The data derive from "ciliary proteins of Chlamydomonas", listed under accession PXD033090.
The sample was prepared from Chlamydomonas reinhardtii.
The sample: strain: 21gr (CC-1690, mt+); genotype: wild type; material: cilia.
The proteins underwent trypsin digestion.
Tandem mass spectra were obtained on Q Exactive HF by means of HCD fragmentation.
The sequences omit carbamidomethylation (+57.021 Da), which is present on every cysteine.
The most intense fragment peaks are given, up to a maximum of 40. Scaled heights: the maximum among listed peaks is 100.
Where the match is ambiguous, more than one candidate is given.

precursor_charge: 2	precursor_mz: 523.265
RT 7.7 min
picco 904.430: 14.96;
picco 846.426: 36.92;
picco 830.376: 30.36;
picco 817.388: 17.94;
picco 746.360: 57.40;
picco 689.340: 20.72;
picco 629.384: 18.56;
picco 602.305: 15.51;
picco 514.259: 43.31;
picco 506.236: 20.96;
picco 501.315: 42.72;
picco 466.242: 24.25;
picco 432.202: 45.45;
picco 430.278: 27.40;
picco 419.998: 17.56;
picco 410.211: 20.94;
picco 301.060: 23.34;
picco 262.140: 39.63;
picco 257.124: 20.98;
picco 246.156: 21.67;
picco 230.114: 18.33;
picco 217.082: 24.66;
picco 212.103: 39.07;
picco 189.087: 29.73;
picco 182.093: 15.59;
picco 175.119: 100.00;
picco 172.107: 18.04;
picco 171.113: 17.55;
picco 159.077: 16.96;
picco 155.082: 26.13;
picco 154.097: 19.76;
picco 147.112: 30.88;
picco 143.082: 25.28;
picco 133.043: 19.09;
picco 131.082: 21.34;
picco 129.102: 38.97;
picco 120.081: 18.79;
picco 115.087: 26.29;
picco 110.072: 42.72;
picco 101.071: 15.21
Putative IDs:
1. QAGCQAALAR (confident)
Theoretical neutral mass: 1044.5135 Da
Bonds covered: 6 of 9
Protein: Importin subunit alpha (CHLRE_04g224650v5, A0A2K3DUH7)
Protein positions: 262-271
Protein's organism: Chlamydomonas reinhardtii
Ions assigned:
101.07 → a_1
133.04 → imm C(cam)
172.11 → a_2
175.12 → y_1
182.09 → b_2-18
246.16 → y_2
257.12 → b_3
430.28 → y_4
501.32 → y_5
514.26 → precursor-18(2+)
846.43 → y_8